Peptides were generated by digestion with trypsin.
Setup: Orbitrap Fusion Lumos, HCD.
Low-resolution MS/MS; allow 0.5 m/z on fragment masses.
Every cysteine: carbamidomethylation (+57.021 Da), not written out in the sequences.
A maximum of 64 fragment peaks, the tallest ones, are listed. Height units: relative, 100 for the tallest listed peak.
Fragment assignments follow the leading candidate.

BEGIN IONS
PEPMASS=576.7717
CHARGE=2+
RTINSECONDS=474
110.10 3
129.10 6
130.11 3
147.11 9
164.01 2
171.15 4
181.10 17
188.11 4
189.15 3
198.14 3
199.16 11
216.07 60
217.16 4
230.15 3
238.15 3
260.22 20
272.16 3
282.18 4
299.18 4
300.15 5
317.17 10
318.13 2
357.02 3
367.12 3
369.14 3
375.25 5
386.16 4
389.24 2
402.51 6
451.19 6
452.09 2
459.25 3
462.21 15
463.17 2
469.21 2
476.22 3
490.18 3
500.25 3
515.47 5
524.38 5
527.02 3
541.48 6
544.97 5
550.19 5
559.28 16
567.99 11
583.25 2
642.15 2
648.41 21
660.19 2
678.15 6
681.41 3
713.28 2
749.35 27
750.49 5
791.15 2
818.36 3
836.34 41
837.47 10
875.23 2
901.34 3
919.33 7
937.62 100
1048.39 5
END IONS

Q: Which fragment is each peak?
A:
- y9+, 937.62
- b2+, 216.07
- y8+, 836.34
- y7+, 749.35
- y6+, 648.41
- y2+, 260.22
- b6-NH3+ or y5-H2O+, 559.28
- y4+, 462.21
- b2-NH3+, 199.16
- p-H2O++, 567.99
- y8+ 13C, 837.47
- b3+, 317.17
- y1+, 147.11
- y1-H2O+, 129.10
- b3-NH3+, 300.15
- y3+, 375.25
- y7+ 13C, 750.49
- a2+, 188.11
- b3-H2O+, 299.18
- b4-H2O+, 386.16
- y8-H2O+, 818.36
- b2-H2O+, 198.14
- y4+ 13C, 463.17
- y9++, 469.21

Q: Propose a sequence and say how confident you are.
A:
#1 SQTSTADSDLK | 0.99

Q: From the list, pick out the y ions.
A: y1, y2, y3, y4, y6, y7, y8 and y9.

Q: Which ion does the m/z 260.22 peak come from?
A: m/z 260.22 is due to y2+, that is, the last 2 residues (LK), charge 1+.

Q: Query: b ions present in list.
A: b2 and b3.